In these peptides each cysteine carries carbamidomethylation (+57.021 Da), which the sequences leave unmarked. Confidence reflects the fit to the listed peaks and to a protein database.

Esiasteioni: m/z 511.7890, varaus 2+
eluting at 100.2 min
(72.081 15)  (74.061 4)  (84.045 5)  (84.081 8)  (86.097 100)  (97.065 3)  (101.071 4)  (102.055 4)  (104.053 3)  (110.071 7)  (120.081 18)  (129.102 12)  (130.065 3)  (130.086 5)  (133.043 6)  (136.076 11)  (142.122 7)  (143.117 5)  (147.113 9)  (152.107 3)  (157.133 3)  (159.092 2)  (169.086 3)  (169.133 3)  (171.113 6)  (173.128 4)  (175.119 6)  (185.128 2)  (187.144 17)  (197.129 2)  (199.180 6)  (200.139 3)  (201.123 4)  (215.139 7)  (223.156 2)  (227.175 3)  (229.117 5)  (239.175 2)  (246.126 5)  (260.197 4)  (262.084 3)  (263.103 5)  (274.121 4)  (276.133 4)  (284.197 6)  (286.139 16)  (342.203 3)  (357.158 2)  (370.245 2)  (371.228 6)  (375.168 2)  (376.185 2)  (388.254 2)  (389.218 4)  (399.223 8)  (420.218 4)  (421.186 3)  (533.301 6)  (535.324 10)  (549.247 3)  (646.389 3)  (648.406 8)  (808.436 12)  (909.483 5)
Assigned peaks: 147.113 = y1, 260.197 = y2, 388.254 = y3, 535.324 = y4, 648.406 = y5, 808.436 = y6, 909.483 = y7, 215.139 = b2, 375.168 = b3, 129.102 = y1-18, 130.086 = y1-17, 370.245 = y3-18, 371.228 = y3-17, 197.129 = b2-18, 357.158 = b3-18, 187.144 = a2, 246.126 = CL-28 internal, 262.084 = TC internal, 274.121 = CL internal, 276.133 = FQ internal, 389.218 = LFQ internal, 421.186 = CLF internal, 549.247 = CLFQ internal, 74.061 = immonium T, 84.045 = immonium Q-17, 84.081 = immonium K-17, 86.097 = immonium L/I, 101.071 = immonium Q, 120.081 = immonium F, 133.043 = immonium C(cam)
Top candidate: LTCLFQIK
ID confidence: 99%
Chemical formula: C47H79N11O12S; Precursor error: +0.4 ppm; Matched intensity: 62%; Cleavages seen: 7 of 7; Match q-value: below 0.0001; Protein's organism: Mus musculus; Order not shown by the fragments: none

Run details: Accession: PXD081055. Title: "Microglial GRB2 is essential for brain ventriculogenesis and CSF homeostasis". Origin (species): Mus musculus. Recorded for this sample: material: whole brain; genotype: microglia-specific Grb2 knockout (Cx3cr1-Cre Grb2 fl/fl); health: hydrocephalus. Peptides were produced with trypsin as the protease. MS2 spectra: HCD, acquired on Q Exactive Plus.